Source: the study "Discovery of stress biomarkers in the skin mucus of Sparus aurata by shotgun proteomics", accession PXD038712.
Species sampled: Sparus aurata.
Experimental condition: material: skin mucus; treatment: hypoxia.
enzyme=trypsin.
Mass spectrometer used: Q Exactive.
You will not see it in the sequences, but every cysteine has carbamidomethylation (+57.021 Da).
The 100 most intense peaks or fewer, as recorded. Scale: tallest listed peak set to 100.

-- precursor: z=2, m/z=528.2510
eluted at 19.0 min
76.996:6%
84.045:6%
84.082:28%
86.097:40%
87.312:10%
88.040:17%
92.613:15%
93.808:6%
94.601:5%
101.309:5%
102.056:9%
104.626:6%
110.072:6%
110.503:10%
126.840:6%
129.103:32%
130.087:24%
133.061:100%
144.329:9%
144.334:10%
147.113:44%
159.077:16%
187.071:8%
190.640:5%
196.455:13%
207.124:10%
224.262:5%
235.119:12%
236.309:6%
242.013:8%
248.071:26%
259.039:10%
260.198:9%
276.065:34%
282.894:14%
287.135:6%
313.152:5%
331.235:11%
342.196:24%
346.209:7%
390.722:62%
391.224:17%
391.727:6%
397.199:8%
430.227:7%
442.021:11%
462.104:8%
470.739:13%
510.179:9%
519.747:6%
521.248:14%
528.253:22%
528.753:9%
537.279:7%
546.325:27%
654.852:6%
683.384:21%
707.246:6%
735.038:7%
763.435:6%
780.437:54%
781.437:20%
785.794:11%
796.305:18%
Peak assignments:
immonium Q-NH3 84.045
immonium K-NH3 84.082
immonium L/I 86.097
a1 88.040
immonium H 110.072
y1-H2O 129.103
y1-NH3 130.087
y1 147.113
internal PH-CO 207.124
internal PH 235.119
a2 248.071
y2 260.198
b2 276.065
internal SQA 287.135
y3 331.235
y6^2+ 342.196
y7^2+ 390.722
y7^2+ isotope 391.224
y7^2+ 2nd isotope 391.727
y8^2+ 470.739
b4 510.179
internal PHSQA 521.248
prec^2+ 528.253
prec^2+ isotope 528.753
y5 546.325
y6 683.384
y7 780.437
y7 isotope 781.437
b7 796.305
First choice: DCPHSQALK (99%)
PTMs: only the fixed ones
Molecular formula: C43H70N14O15S
Theoretical neutral mass: 1054.4866 Da
Precursor error: +0.8 ppm
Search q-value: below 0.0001
Protein's organism: Sparus aurata
Observed mass: 1054.487 Da